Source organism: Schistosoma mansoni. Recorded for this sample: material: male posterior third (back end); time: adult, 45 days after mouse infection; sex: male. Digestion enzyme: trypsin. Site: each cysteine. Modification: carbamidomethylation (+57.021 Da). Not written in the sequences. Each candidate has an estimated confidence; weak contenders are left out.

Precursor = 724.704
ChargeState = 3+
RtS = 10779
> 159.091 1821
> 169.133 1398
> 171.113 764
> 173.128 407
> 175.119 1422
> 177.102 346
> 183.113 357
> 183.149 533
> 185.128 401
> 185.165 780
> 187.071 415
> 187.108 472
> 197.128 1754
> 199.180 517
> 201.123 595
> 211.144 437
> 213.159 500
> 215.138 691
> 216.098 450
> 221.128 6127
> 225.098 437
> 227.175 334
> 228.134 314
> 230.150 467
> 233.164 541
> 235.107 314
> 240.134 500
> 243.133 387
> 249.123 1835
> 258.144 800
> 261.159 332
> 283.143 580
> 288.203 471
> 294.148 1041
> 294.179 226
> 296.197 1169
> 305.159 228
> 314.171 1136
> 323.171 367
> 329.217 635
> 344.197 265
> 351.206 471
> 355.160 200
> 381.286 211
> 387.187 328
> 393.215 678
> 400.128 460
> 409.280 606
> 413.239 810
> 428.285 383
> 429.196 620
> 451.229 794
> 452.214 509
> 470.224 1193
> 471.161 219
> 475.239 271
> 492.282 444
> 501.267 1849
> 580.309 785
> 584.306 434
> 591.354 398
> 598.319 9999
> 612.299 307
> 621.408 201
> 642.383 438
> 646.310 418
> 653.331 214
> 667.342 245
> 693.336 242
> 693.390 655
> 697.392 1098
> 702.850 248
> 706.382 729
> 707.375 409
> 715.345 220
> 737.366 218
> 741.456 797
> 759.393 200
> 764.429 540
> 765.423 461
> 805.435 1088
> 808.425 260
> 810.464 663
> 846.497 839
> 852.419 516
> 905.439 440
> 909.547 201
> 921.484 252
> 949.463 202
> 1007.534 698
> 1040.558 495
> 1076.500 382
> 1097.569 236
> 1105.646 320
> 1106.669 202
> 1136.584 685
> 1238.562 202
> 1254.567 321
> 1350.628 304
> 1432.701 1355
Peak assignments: y(2) +M(ox)K 294.148, y(3) +V 393.215, y(4) +V 492.282, y(5) +V 591.354, y(6) +D 706.382, y(7) +V 805.435, b(5) 667.342, b(10) 1254.567, y(2)-64 230.150, y(4)-64 428.285, y(6)-64 642.383, b(11)-17 1350.628, a(3) 329.217, immonium W 159.091
Candidate: LKDFYSQWGEIVDVVVM(ox)K, 0.90
Elemental formula: C101H154N22O29S
Bonds covered: 8 of 17
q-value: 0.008
Species: Schistosoma mansoni
Neutral mass: 2171.090 Da